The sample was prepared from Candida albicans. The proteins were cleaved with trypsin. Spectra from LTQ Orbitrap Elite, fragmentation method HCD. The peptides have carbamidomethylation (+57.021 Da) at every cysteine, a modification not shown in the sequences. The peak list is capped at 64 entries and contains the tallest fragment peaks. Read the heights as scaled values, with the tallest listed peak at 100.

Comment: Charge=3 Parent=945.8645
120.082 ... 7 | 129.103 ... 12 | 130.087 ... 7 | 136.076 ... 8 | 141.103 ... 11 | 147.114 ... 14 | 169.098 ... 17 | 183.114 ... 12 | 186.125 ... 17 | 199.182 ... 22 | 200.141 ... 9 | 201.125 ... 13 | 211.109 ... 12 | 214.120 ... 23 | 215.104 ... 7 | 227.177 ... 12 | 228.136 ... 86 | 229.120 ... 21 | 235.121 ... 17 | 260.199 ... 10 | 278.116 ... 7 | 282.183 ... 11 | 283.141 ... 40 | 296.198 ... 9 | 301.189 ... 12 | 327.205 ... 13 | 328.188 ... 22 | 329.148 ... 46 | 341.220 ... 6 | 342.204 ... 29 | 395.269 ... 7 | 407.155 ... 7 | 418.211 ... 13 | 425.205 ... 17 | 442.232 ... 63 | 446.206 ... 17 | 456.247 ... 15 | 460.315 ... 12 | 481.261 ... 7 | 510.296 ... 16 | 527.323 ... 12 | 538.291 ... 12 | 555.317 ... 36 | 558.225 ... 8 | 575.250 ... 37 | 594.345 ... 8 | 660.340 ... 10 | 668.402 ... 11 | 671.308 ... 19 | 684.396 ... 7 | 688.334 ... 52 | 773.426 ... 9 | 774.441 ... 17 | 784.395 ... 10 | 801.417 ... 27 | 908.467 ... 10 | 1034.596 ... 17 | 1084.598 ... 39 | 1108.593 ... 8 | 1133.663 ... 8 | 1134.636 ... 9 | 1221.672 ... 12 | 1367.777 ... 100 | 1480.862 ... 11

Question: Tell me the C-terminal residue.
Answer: Lysine, symbol K.

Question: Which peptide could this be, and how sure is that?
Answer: INVDLIPANYELIPHVFIAQDSLIK
Confidence: 99%

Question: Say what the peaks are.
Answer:
120.08,immonium F
129.10,y1-H2O+
130.09,y1-NH3+
136.08,immonium Y
141.10,PA-CO internal
147.11,y1+
169.10,PA internal
183.11,SL-H2O internal
186.13,NV-CO internal
199.18,LI-CO internal
200.14,a2+
201.13,SL internal
211.11,b2-NH3+
214.12,NV internal
215.10,VD internal
227.18,LI internal
228.14,b2+
229.12,DL internal
235.12,PH internal
260.20,y2+
278.12,NY internal
282.18,IPA internal
283.14,PAN internal
327.21,b3+
328.19,VDL internal
329.15,NVD internal
342.20,DLI internal
395.27,LIPA internal
425.21,b4-NH3+
442.23,b4+
446.21,PANY internal
460.32,y4+
481.26,PHVF internal
527.32,a5+
538.29,b5-NH3+
555.32,b5+
575.25,PANYE internal
594.35,PHVFI internal
668.40,b6+
684.40,y12++
688.33,PANYEL internal
774.44,y7+
1034.60,y9+
1084.60,y19++
1133.66,y10+
1367.78,y12+
1480.86,y13+

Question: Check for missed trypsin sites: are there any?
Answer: None were missed.

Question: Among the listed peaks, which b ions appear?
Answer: b2, b3, b4, b5 and b6.